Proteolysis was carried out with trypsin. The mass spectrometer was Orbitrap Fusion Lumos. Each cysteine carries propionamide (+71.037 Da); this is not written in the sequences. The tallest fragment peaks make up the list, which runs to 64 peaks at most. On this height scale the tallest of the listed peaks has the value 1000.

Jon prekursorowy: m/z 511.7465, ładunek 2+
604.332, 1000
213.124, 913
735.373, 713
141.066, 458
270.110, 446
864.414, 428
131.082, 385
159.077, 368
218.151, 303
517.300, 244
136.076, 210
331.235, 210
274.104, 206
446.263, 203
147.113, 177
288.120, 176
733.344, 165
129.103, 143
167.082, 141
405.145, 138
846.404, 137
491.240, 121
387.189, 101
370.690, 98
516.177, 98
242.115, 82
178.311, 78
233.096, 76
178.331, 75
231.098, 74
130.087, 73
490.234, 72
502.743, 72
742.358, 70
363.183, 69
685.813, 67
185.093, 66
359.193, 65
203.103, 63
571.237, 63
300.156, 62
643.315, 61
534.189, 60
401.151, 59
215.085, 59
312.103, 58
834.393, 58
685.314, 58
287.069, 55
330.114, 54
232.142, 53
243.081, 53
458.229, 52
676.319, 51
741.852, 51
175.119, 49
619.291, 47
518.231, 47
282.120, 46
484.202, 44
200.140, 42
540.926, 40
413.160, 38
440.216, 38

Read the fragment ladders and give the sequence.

The precursor's neutral mass is 1021.478 Da, given m/z 511.7465 and charge 2+.

y ladder, starting at 19.018 for water plus a proton, read from the C-terminus:
y1 147.113: +128.095 = K
y2 218.151: +71.038 = A
y3 331.235: +113.084 = L/I
y4 446.263: +115.028 = D
y5 517.300: +71.037 = A
y6 604.332: +87.032 = S
y7 735.373: +131.041 = M
y8 864.414: +129.041 = E
Going from the last y ion to the whole peptide (MH+): 158.07 = possibly A + S, or G + T

b ions, from the N-terminus, starting at a proton (1.007):
b2 159.077: +158.070 = possibly A + S, or G + T
b3 288.120: +129.043 = E

From these steps alone: <158.070>EMSADLAK. Read L as L or I.

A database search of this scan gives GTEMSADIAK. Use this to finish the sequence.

GT weighs 158.069, for the gap of 158.070.
Its calculated mass is 1021.475 Da, and the precursor gives 1021.478.

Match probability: 99%
What each peak is: 129.103: y1-18 | 130.087: y1-17 | 131.082: a2 | 141.066: b2-18 | 147.113: y1 | 159.077: b2 | 200.140: y2-18 | 203.103: internal-TE-28 | 218.151: y2 | 231.098: internal-TE | 270.110: b3-18 | 274.104: internal-SAD | 288.120: b3 | 300.156: internal-ADI | 331.235: y3 | 387.189: internal-SADI | 401.151: b4-18 | 405.145: internal-MSAD | 446.263: y4 | 502.743: parent-18(2+) | 517.300: y5 | 604.332: y6 | 735.373: y7 | 846.404: y8-18 | 864.414: y8